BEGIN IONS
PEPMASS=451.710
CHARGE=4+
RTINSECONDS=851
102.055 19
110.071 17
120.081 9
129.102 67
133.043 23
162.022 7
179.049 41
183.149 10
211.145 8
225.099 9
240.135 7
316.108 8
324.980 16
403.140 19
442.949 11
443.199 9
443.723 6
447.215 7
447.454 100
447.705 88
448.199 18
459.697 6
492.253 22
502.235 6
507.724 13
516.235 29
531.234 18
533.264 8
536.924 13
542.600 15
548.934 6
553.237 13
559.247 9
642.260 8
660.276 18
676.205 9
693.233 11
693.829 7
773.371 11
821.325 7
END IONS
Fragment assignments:
179.049: y1 +C[Carbamidomethyl]
316.108: y2 +H
403.140: y3 +S
531.234: y4 +K
660.276: y5 +E
773.371: y6 +L
443.723: y7^2+ +L
492.253: y8^2+ +P
693.829: y11^2+ +C[Carbamidomethyl]DK
559.247: y13^3+ +EC[Carbamidomethyl]
693.233: b5
821.325: b6 +K
459.697: b7^2+ +P
516.235: b8^2+ +L
542.600: b13^3+
642.260: y5-H2O
240.135: b2-H2O
676.205: b5-NH3
507.724: b8-NH3^2+
447.215: precursor-H2O^4+
447.454: precursor-NH3^4+
183.149: internal PL-CO
211.145: internal PL
225.099: internal SH
102.055: E immonium
110.071: H immonium
133.043: C(cam) immonium
447.705: precursor-NH3^4+ isotope
Ranked matches:
1. KEC[Carbamidomethyl]C[Carbamidomethyl]DKPLLEKSHC[Carbamidomethyl] (confidence 99%)
Modified residues: carbamidomethylation on C3, carbamidomethylation on C4 and carbamidomethylation on C14 | Elemental formula: C73H122N22O25S3 | Theoretical neutral mass: 1802.8114 Da | From protein: Albumin (ALB, P02769) | Organism: Bos taurus | Order not shown by the fragments: E2-C3, C4-D5

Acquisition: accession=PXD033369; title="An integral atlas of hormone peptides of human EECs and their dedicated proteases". The sample is from Homo sapiens. The sample: genotype: wild type. Prep note: protease digestion skipped. Analysis was carried out on Orbitrap Exploris 480.